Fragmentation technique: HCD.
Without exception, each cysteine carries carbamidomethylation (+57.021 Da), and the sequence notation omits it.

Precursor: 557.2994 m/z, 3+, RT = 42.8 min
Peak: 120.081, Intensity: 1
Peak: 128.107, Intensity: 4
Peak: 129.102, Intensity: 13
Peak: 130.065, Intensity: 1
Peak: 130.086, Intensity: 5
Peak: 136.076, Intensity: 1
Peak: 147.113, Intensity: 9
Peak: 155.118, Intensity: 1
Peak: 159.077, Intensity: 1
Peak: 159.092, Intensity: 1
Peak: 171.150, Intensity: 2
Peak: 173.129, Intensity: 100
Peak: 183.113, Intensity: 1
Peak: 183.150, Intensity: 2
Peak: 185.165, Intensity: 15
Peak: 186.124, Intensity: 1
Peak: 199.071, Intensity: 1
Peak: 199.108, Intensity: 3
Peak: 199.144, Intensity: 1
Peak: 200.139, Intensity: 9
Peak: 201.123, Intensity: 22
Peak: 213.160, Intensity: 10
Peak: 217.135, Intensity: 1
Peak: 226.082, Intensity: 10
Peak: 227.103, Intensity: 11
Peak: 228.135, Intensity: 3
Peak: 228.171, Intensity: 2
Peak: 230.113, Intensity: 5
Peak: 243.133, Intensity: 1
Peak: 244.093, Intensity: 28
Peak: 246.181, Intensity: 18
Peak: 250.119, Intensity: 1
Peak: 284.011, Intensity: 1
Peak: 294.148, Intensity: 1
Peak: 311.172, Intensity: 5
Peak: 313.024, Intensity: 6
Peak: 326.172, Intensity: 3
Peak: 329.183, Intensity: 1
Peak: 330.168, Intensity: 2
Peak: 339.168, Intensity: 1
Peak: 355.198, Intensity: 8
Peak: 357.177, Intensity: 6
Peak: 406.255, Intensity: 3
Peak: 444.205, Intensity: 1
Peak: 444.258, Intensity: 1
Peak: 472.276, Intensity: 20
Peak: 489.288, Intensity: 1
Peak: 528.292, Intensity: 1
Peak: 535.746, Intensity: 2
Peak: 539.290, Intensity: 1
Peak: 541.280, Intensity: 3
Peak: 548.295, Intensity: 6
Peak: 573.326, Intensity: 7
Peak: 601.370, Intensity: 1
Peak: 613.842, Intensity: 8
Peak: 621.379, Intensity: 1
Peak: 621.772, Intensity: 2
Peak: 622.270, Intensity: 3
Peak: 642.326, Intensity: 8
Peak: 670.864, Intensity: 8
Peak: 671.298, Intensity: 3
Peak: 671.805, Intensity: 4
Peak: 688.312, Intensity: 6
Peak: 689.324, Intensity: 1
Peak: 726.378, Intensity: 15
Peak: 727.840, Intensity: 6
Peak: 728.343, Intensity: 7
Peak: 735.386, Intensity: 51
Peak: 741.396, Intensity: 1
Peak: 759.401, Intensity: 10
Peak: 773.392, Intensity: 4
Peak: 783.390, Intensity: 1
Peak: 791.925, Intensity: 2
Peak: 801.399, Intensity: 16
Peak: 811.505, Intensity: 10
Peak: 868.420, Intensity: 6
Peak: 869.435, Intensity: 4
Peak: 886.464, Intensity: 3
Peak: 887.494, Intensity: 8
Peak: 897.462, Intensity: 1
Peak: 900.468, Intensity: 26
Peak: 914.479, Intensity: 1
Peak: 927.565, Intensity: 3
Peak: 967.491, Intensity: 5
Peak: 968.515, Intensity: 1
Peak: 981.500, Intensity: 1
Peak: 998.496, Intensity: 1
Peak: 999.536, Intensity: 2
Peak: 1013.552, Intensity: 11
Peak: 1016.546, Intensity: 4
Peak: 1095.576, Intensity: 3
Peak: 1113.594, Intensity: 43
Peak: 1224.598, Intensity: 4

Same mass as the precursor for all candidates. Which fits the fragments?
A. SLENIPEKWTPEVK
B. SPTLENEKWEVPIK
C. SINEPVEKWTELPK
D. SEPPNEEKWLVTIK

SLENIPEKWTPEVK, option A.

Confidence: almost certain
Ion assignments:
mz,ion
147.11,y_1
246.18,y_2
472.28,y_4
573.33,y_5
759.40,y_6
887.49,y_7
444.26,y_7^2+
1016.55,y_8
1113.59,y_9
613.84,y_10^2+
670.86,y_11^2+
735.39,y_12^2+
791.93,y_13^2+
201.12,b_2
330.17,b_3
444.21,b_4
783.39,b_7
129.10,y_1-18
130.09,y_1-17
228.17,y_2-18
741.40,y_6-18
1095.58,y_9-18
548.30,y_9-18^2+
726.38,y_12-18^2+
183.11,b_2-18
539.29,b_5-18
173.13,a_2
199.11,int(TP)
200.14,int(NI-28)
226.08,int(EN-18)
227.10,int(PE)
228.14,int(NI)
243.13,int(LE)
244.09,int(EN)
326.17,int(PEV)
339.17,int(LEN-18)
355.20,int(PEK)
357.18,int(LEN)
541.28,int(PEKW)
642.33,int(PEKWT)
159.09,W immonium